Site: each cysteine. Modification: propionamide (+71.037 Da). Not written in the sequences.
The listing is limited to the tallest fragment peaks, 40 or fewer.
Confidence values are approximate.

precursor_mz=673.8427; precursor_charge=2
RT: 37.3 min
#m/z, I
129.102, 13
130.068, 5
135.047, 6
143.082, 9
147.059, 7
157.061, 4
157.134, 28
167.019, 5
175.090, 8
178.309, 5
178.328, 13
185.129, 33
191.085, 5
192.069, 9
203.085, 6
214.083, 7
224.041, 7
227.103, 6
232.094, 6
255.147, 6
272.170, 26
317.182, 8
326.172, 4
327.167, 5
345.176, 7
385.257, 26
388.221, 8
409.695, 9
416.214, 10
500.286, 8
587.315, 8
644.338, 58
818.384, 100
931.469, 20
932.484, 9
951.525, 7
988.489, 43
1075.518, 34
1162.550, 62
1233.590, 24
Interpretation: IASSGLCGSDLPR [0.99]
Elemental formula: C55H95N17O20S | Calculated monoisotopic mass: 1345.6660 Da | Error: +3.6 ppm | Intensity explained: 79% | Backbone bonds with an ion: 10 of 12 | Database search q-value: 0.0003 | Precursor neutral mass: 1345.671 Da | Order not shown by the fragments: P12-R13
Peaks accounted for: 818.384 is y7 | 1162.550 is y11 | 644.338 is y6 | 988.489 is y9 | 1075.518 is b11 | 185.129 is b2 | 157.134 is a2 | 272.170 is y2 | 385.257 is y3 | 1233.590 is y12 | 931.469 is y8 | 416.214 is b5 | 409.695 is y7++ | 587.315 is y5 | 500.286 is y4 | 388.221 is a5 | 214.083 is int. SSG-H2O | 345.176 is int. SSGL | 232.094 is int. SSG | 255.147 is y2-NH3 | 326.172 is int. DLP

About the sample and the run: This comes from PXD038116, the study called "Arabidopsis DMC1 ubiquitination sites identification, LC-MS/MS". Sample conditions: organism: Arabidopsis thaliana; material: recombinant DMC1 protein purified from Escherichia coli; treatment: in vitro ubiquitination assay. The protein sample was treated with trypsin for digestion. The data come from Orbitrap Fusion Lumos.